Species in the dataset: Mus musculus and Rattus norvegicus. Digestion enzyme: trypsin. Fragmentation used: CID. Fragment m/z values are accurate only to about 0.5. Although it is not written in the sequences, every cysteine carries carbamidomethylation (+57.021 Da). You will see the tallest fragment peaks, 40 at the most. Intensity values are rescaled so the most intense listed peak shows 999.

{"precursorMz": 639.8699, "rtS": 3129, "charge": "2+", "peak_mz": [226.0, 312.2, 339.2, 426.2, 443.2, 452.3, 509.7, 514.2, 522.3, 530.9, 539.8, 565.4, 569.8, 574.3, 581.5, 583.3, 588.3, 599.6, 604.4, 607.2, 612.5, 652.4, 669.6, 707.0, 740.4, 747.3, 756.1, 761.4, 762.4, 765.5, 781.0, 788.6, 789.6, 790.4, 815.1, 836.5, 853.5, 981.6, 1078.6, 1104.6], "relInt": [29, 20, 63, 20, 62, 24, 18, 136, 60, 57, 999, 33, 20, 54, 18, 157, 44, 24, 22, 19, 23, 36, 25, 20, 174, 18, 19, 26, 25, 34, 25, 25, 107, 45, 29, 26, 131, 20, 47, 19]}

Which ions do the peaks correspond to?
y2+ 312.2 | y3+ 443.2 | y4+ 514.2 | y6+ 740.4 | y7+ 853.5 | y8+ 981.6 | y9+ 1078.6 | y9++ 539.8 | y10++ 583.3 | b6+ 652.4 | b7+ 765.5 | b10+ 1104.6 | y10-H2O++ 574.3 | b5-NH3+ 522.3

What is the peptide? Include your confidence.
ISPQLLLAMHR (prob. 99%)

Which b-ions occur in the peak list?
b6, b7 and b10.

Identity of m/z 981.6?
Identity of m/z 981.6: y8+ - the last 8 residues (QLLLAMHR), charge 1+.

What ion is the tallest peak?
The peak at m/z 539.8 belongs to y9++, i.e. the last 9 residues (PQLLLAMHR), charge 2+.